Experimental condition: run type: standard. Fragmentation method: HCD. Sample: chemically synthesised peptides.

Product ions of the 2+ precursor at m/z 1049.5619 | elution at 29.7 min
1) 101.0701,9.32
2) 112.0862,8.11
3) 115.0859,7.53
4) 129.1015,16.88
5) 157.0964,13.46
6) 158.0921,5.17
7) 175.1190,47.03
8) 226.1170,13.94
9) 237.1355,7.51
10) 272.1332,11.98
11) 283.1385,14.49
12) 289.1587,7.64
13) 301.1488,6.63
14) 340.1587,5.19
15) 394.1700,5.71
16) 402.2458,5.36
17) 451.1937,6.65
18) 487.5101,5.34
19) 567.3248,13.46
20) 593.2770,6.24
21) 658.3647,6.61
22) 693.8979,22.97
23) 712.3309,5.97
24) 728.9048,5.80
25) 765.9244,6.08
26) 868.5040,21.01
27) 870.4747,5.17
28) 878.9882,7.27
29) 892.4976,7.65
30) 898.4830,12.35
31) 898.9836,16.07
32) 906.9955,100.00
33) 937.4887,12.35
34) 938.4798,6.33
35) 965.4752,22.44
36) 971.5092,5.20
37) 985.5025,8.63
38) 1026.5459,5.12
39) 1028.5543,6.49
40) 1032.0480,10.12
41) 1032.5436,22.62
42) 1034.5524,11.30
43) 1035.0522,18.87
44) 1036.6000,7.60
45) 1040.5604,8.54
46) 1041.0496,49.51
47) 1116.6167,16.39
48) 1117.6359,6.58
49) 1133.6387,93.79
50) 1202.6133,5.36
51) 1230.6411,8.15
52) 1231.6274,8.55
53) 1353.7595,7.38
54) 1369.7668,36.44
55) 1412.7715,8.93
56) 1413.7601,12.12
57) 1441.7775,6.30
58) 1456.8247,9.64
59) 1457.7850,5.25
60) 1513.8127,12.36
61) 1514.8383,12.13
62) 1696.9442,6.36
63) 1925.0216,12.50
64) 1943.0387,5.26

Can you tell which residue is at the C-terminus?
R (arginine).

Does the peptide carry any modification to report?
No, none.

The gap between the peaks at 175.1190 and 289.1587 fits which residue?
Observed difference: 114.0397. Matching residue: asparagine (N). Residue mass: 114.0429.

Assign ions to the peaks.
175.1190 y(1); 289.1587 y(2); 402.2458 y(3); 658.3647 y(5); 868.5040 y(7); 1036.6000 y(9); 1133.6387 y(10); 567.3248 y(10)²⁺; 693.8979 y(12)²⁺; 765.9244 y(14)²⁺; 906.9955 y(17)²⁺; 971.5092 y(18)²⁺; 157.0964 b(2); 712.3309 b(8); 965.4752 b(10); 1230.6411 b(13); 158.0921 y(1)-NH3; 272.1332 y(2)-NH3; 1116.6167 y(10)-NH3; 1369.7668 y(12)-NH3; 1456.8247 y(13)-NH3; 728.9048 y(13)-NH3²⁺; 1513.8127 y(14)-NH3; 898.4830 y(17)-NH3²⁺; 1925.0216 y(18)-NH3; 129.1015 a(2); 937.4887 a(10); 1040.5604 precursor-H2O²⁺; 1041.0496 precursor-NH3²⁺; 226.1170 internal-PQ; 283.1385 internal-GPQ; 340.1587 internal-GPQG; 101.0701 immonium Q; 112.0862 immonium R-NH3; 898.9836 y(17)-NH3²⁺ iso1

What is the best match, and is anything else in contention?
GVEGPQGSPRPPAPIQQLNR
ID confidence: very high, 99%